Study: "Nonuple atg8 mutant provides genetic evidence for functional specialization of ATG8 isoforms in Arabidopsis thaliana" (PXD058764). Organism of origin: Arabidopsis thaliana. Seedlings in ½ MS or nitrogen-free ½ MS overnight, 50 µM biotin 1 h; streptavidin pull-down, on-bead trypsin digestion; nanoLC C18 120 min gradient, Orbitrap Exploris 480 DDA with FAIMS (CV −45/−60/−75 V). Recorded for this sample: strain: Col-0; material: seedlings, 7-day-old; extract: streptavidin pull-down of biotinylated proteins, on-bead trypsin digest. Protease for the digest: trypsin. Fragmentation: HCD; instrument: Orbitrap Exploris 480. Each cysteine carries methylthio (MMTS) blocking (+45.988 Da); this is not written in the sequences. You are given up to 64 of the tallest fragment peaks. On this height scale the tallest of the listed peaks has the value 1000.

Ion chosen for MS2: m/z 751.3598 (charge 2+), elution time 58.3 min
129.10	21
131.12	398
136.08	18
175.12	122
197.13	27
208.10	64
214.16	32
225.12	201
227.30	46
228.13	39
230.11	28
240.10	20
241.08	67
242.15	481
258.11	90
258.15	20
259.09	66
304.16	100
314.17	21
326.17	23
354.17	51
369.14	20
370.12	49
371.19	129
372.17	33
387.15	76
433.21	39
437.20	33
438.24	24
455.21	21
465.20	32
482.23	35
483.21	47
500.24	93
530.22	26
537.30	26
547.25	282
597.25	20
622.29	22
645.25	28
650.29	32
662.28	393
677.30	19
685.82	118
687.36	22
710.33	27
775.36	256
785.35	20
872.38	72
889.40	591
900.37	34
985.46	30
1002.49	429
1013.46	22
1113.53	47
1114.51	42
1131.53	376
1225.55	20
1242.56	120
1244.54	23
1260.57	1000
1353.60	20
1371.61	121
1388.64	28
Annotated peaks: 175.12 y1, 214.16 a2, 225.12 b2-NH3, 228.13 LN internal, 230.11 QE-CO internal, 240.10 QE-H2O internal, 241.08 EE-H2O internal, 242.15 b2, 258.11 QE internal, 259.09 EE internal, 304.16 y2, 354.17 b3-NH3, 369.14 QEE-H2O internal, 371.19 b3, 387.15 QEE internal, 433.21 y3, 482.23 b4-H2O, 483.21 b4-NH3, 500.24 b4, 530.22 y4-NH3, 547.25 y4, 645.25 y5-NH3, 662.28 y5, 685.82 y11-H2O²⁺, 710.33 b6-NH3, 775.36 y6, 872.38 y7-NH3, 889.40 y7, 985.46 y8-NH3, 1002.49 y8, 1113.53 y9-H2O, 1114.51 y9-NH3, 1131.53 y9, 1242.56 y10-H2O, 1260.57 y10, 1371.61 y11-NH3, 1388.64 y11
Top candidate: LQEELNIDNEER [0.99]
Mods: none
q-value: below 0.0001
Measured neutral mass: 1500.705 Da
Stretches of unproven order: none